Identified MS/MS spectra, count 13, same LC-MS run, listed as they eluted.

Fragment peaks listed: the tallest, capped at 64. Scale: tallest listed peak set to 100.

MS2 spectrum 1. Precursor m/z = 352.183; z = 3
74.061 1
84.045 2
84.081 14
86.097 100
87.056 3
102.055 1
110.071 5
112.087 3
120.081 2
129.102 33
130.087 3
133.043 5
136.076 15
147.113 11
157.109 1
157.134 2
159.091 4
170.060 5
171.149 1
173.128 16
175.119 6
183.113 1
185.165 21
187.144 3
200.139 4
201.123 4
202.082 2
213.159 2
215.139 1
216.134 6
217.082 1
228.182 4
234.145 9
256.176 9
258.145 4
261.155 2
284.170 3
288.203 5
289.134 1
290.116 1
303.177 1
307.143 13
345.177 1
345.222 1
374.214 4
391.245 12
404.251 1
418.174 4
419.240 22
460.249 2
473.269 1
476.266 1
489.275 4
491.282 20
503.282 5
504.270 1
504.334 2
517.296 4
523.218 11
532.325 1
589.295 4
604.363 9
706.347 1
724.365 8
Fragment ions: [(86.10, "immonium L/I"), (129.10, "y1-H2O"), (419.24, "b3"), (173.13, "internal-LS-CO"), (136.08, "immonium Y"), (84.08, "immonium K-NH3"), (307.14, "y2"), (391.25, "a3"), (523.22, "y4"), (147.11, "y1"), (256.18, "b2"), (133.04, "immonium C(cam)"), (228.18, "a2"), (418.17, "y3-H2O"), (201.12, "internal-LS"), (130.09, "y1-NH3"), (112.09, "immonium R-NH3"), (84.05, "immonium E-H2O"), (120.08, "b2-NH3(2+)"), (102.06, "immonium E"), (290.12, "y2-NH3"), (532.33, "b4"), (183.11, "internal-LS-H2O"), (289.13, "y2-H2O"), (74.06, "y1(2+)"), (217.08, "internal-SE")]
Matches:
* RVYLSEC[+57.0215]K: 0.99
PTMs: carbamidomethylation on C7
Formula: C45H75N13O14S

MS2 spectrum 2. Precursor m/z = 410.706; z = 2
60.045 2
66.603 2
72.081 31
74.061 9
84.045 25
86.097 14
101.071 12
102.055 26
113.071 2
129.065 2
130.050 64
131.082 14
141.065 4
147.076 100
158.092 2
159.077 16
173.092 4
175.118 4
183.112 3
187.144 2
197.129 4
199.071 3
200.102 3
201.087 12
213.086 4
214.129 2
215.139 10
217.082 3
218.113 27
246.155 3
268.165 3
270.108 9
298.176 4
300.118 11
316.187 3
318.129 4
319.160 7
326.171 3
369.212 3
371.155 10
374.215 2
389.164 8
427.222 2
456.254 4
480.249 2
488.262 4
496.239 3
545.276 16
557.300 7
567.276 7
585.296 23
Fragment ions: [(147.08, "y1"), (130.05, "y1-NH3"), (218.11, "y2"), (102.06, "immonium E"), (84.05, "immonium E-H2O"), (159.08, "b2"), (86.10, "immonium L/I"), (131.08, "a2"), (201.09, "y2-NH3"), (101.07, "immonium Q"), (300.12, "internal-SET-H2O"), (371.16, "b4-H2O"), (215.14, "internal-TL"), (270.11, "b3-H2O"), (74.06, "immonium T"), (389.16, "b4"), (319.16, "y3"), (298.18, "internal-TLT-H2O"), (318.13, "internal-SET"), (173.09, "internal-TA"), (197.13, "internal-TL-H2O"), (141.07, "b2-H2O"), (217.08, "internal-SE"), (200.10, "y2-H2O"), (316.19, "internal-TLT"), (199.07, "internal-SE-H2O"), (60.05, "immonium S"), (129.07, "y1-H2O"), (187.14, "internal-TL-CO")]
Matches:
* ASETLTAQ: 0.98
PTMs: none
Formula: C33H57N9O15
Likely also present: GRLEEVGNQAR, 3+, precursor 410.22. Ions: y1 175.12, b2 214.13, y2 246.16, y3 374.22, b4 456.25, y5 545.28, b5 585.30

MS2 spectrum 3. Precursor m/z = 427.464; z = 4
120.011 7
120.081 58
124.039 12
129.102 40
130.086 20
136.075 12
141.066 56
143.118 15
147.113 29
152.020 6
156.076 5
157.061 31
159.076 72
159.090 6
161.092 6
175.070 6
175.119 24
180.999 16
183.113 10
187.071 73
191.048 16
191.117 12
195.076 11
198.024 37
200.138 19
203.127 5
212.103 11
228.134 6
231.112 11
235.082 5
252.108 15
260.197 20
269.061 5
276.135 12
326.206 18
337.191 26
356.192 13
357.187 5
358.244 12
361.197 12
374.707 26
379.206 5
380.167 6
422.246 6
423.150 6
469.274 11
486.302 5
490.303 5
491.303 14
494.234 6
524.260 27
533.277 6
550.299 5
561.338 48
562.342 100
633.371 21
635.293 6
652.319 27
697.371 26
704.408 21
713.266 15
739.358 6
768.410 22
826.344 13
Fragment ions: [(120.08, "immonium F"), (129.10, "y1-H2O"), (147.11, "y1"), (697.37, "y5"), (768.41, "y6"), (704.41, "y6-CH4SO"), (633.37, "y5-CH4SO"), (130.09, "y1-NH3"), (200.14, "a2"), (826.34, "b7"), (358.24, "y3-CH4SO"), (422.25, "y3"), (228.13, "b2"), (533.28, "y4-NH3"), (550.30, "y4"), (486.30, "y4-CH4SO")]
Matches:
* LNHQM[+15.9949]EGLAFQM[+15.9949]KK: 0.99
PTMs: oxidation on M5 and oxidation on M12
Formula: C73H119N21O22S2

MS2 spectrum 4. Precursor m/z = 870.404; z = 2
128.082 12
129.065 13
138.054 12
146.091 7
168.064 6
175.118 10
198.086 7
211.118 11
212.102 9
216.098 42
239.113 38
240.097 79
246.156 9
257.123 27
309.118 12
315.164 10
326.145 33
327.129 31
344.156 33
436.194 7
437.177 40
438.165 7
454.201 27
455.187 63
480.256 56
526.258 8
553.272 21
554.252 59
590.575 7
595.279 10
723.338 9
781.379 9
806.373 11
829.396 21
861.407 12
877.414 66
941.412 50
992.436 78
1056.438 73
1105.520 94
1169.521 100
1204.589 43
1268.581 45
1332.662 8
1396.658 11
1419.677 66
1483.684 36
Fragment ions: [(1169.52, "y10"), (1105.52, "y10-CH4SO"), (240.10, "b2-NH3"), (992.44, "y9-CH4SO"), (1056.44, "y9"), (877.41, "y8-CH4SO"), (1419.68, "y13-CH4SO"), (455.19, "b4-NH3"), (554.25, "b5-NH3"), (480.26, "y4"), (941.41, "y8"), (1268.58, "y11"), (1204.59, "y11-CH4SO"), (216.10, "internal-QS"), (239.11, "b2-H2O"), (1483.68, "y13"), (344.16, "b3"), (326.15, "b3-H2O"), (327.13, "b3-NH3"), (454.20, "b4-H2O"), (257.12, "b2"), (553.27, "b5-H2O"), (861.41, "parent-H2O(2+)"), (806.37, "y14(2+)"), (1396.66, "y12"), (595.28, "y5"), (175.12, "y1"), (315.16, "internal-SQV"), (246.16, "y2"), (723.34, "y6"), (781.38, "b7-H2O"), (198.09, "internal-QS-H2O")]
Matches:
* QQSQVLDAM[+15.9949]QDSFAR: 0.99
PTMs: oxidation on M9
Formula: C71H114N22O27S

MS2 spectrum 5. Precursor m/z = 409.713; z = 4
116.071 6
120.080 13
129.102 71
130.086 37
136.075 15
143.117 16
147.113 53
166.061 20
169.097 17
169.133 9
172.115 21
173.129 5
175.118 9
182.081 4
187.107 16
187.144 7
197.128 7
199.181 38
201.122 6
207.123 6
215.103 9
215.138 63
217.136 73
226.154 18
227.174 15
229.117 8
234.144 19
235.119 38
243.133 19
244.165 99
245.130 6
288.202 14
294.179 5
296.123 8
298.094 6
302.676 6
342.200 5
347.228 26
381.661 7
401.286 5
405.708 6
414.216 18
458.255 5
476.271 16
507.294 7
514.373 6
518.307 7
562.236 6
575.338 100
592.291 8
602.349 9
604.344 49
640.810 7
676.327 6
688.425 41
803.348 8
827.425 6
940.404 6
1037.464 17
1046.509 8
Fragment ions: [(244.17, "y2"), (129.10, "y1-H2O"), (147.11, "y1"), (199.18, "a2"), (130.09, "y1-NH3"), (226.15, "y2-H2O"), (227.17, "b2"), (120.08, "immonium F"), (602.35, "y6"), (1046.51, "y9"), (592.29, "y10(2+)"), (640.81, "y11(2+)")]
Matches:
* LLEPHC[+57.0215]FHSSLAPK: 0.99
PTMs: carbamidomethylation on C6
Formula: C74H114N20O20S

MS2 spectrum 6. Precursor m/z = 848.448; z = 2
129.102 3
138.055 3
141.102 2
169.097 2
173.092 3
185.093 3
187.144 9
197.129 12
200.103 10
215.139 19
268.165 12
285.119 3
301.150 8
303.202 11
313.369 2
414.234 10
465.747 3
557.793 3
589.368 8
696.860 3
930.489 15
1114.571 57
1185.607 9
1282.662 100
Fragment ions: [(1282.66, "y12"), (1114.57, "y10"), (215.14, "b2"), (930.49, "y8"), (197.13, "b2-H2O"), (268.17, "b3-H2O"), (414.23, "b4"), (200.10, "internal-AQ"), (1185.61, "y11"), (187.14, "a2"), (589.37, "y5"), (301.15, "internal-TAQ"), (465.75, "y8(2+)"), (696.86, "y13-H2O(2+)"), (185.09, "internal-PS"), (173.09, "internal-TA"), (557.79, "y10(2+)"), (169.10, "internal-PA"), (141.10, "internal-PA-CO")]
Matches:
* LTAQPAPSPEDLTLSR: 0.90
PTMs: none
Formula: C73H122N20O26

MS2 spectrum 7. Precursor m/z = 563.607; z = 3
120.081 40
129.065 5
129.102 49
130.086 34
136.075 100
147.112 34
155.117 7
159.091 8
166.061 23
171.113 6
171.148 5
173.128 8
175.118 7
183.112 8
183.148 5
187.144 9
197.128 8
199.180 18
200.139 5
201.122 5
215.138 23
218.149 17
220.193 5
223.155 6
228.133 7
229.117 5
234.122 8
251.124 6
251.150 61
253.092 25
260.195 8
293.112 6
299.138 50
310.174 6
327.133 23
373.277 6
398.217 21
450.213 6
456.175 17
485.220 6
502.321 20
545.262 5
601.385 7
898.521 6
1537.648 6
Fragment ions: [(136.08, "immonium Y"), (299.14, "a2"), (129.10, "y1-H2O"), (130.09, "y1-NH3"), (147.11, "y1"), (327.13, "b2"), (502.32, "y4"), (456.18, "b3"), (187.14, "y3(2+)"), (260.20, "y2"), (601.39, "y5"), (373.28, "y3"), (293.11, "internal-YE"), (201.12, "internal-VE-CO"), (229.12, "internal-VE")]
Matches:
* YYEIEENM[+15.9949]VELIK: 0.99
PTMs: oxidation on M8
Formula: C76H117N15O26S

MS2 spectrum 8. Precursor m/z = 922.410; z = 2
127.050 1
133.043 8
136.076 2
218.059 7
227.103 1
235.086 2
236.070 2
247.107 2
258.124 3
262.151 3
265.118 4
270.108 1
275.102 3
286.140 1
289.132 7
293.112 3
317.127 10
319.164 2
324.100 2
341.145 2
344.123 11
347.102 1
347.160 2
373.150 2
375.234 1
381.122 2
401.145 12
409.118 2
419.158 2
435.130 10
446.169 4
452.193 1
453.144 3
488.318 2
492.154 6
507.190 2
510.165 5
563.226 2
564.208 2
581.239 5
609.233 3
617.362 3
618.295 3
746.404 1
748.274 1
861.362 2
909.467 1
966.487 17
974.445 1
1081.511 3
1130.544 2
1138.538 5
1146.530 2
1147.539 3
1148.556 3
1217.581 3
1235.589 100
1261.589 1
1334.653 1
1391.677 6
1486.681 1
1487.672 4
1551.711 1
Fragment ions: [(1235.59, "y11"), (966.49, "y8"), (317.13, "internal-C[+57.0215]GV"), (435.13, "b3-H2O"), (133.04, "immonium C(cam)"), (218.06, "internal-C[+57.0215]G"), (1391.68, "y13"), (492.15, "b4-H2O"), (510.17, "b4"), (581.24, "a5"), (1138.54, "y10"), (265.12, "a2"), (1217.58, "y11-H2O"), (275.10, "b2-H2O"), (618.30, "y11(2+)"), (617.36, "y5"), (453.14, "b3"), (1081.51, "y9"), (293.11, "b2"), (262.15, "y2"), (609.23, "b5"), (488.32, "y4"), (136.08, "immonium Y"), (324.10, "internal-YC[+57.0215]"), (381.12, "internal-YC[+57.0215]G"), (1551.71, "y14"), (270.11, "internal-PGD"), (1334.65, "y12"), (746.40, "y6"), (375.23, "y3"), (909.47, "y7")]
Matches:
* EYC[+57.0215]GVPGDGYEELIRS: 0.99
PTMs: carbamidomethylation on C3
Formula: C79H118N20O29S

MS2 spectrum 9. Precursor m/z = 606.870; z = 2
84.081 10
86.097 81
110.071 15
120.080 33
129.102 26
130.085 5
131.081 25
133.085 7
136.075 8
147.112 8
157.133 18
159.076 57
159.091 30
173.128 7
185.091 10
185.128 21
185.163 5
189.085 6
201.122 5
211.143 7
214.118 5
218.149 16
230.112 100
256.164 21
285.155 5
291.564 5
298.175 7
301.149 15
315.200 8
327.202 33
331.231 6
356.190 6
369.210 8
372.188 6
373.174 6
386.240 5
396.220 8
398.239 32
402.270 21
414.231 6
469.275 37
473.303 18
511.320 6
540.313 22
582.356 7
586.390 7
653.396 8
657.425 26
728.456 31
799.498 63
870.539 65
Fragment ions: [(230.11, "b3"), (86.10, "immonium L/I"), (870.54, "y10"), (799.50, "y9"), (159.08, "b2"), (327.20, "internal-AALA"), (728.46, "y8"), (657.43, "y7"), (129.10, "y1-H2O"), (131.08, "a2"), (256.16, "internal-AAL"), (402.27, "y4"), (185.13, "internal-AL"), (473.30, "y5"), (157.13, "internal-AL-CO"), (218.15, "y2"), (84.08, "immonium K-NH3"), (396.22, "b5-H2O"), (147.11, "y1"), (586.39, "y6"), (414.23, "b5"), (331.23, "y3"), (201.12, "y2-NH3"), (285.16, "internal-AAAA"), (130.09, "y1-NH3"), (386.24, "a5"), (214.12, "internal-AAA")]
Matches:
* SAALAAAAIAAIAK: 0.99
PTMs: none
Formula: C54H97N15O16
Protein match: Phosphotransferase (PBANKA_1122900, A0A509AM85)

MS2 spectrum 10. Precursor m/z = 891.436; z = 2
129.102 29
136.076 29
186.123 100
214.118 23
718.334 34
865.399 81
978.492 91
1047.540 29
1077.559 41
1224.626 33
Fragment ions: [(186.12, "a2"), (978.49, "y9"), (865.40, "y8"), (1077.56, "y10"), (718.33, "y7"), (1224.63, "y11"), (129.10, "y1-H2O"), (214.12, "b2")]
Matches:
* NVDGTAFVIFGVQDGDK: 0.90
PTMs: none
Formula: C79H120N20O27

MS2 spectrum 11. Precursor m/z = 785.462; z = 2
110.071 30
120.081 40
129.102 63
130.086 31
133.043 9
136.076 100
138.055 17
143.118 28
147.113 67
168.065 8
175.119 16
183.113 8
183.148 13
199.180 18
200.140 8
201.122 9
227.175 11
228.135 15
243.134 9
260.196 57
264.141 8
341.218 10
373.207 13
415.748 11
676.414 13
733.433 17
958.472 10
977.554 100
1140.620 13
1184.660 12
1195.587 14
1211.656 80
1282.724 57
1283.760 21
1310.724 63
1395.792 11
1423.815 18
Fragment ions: [(136.08, "immonium Y"), (977.55, "b9"), (1211.66, "b11"), (147.11, "y1"), (1310.72, "b12"), (129.10, "y1-H2O"), (260.20, "y2"), (1282.72, "a12"), (120.08, "immonium F"), (130.09, "y1-NH3"), (1423.82, "b13"), (733.43, "b7"), (1140.62, "b10"), (676.41, "b6"), (415.75, "b8(2+)"), (183.11, "a2")]
Matches:
* [-17.0265]-QVRPIVGPFYAVLK: 0.99
PTMs: cyclisation to pyroglutamate on the N-terminus
Formula: C77H120N18O17

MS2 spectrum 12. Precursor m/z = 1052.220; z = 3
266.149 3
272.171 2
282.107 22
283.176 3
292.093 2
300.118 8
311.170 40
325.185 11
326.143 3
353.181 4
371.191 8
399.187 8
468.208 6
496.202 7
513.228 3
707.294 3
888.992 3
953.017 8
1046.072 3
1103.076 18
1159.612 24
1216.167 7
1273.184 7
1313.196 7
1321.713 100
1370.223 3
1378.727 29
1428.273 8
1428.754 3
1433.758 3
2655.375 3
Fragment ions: [(1321.71, "y22(2+)"), (311.17, "internal-PVN"), (1378.73, "y23(2+)"), (1159.61, "y19(2+)"), (282.11, "b3-H2O"), (1103.08, "y18(2+)"), (325.19, "internal-PNI"), (300.12, "b3"), (1428.27, "y24(2+)"), (399.19, "b4"), (371.19, "a4"), (953.02, "y16(2+)"), (1313.20, "y22-NH3(2+)"), (1273.18, "y21(2+)"), (1216.17, "y20(2+)"), (496.20, "b5-NH3"), (513.23, "b5"), (1046.07, "y17(2+)"), (888.99, "y15(2+)"), (326.14, "internal-NPN"), (707.29, "b7-NH3"), (1370.22, "y23-NH3(2+)"), (272.17, "y2")]
Matches:
* DSPVNPNILNWQALNYEINGYVVIRPR: 0.90
PTMs: none
Formula: C143H220N40O41

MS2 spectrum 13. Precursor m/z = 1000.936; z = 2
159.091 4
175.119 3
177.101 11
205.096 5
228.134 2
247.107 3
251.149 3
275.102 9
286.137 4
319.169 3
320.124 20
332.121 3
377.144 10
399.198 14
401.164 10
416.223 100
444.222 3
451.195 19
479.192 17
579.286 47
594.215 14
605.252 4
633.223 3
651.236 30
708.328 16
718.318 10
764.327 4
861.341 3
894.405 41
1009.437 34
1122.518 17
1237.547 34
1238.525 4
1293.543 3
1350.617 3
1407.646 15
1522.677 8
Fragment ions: [(416.22, "y4"), (579.29, "y5"), (894.41, "y7"), (1237.55, "y10"), (1009.44, "y8"), (651.24, "b6"), (320.12, "internal-GFD"), (451.20, "a4"), (479.19, "b4"), (1122.52, "y9"), (708.33, "y6"), (1407.65, "y12"), (399.20, "y4-NH3"), (594.22, "b5"), (177.10, "internal-GF-CO"), (401.16, "internal-DGLD"), (377.14, "internal-GFDG"), (275.10, "b2"), (1522.68, "y13"), (205.10, "internal-GF"), (159.09, "immonium W"), (286.14, "internal-DGL"), (764.33, "b7"), (319.17, "y3"), (332.12, "b3"), (175.12, "y1"), (1293.54, "b11"), (1350.62, "y11"), (633.22, "b6-H2O"), (861.34, "b8-H2O"), (247.11, "a2")]
Matches:
* [-17.0265]-QYGFDGLDLDWEYPGSR: 0.99
PTMs: cyclisation to pyroglutamate on the N-terminus
Formula: C92H121N21O30

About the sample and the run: For digestion, trypsin was used. The experiment used Q Exactive Plus as its mass spectrometer.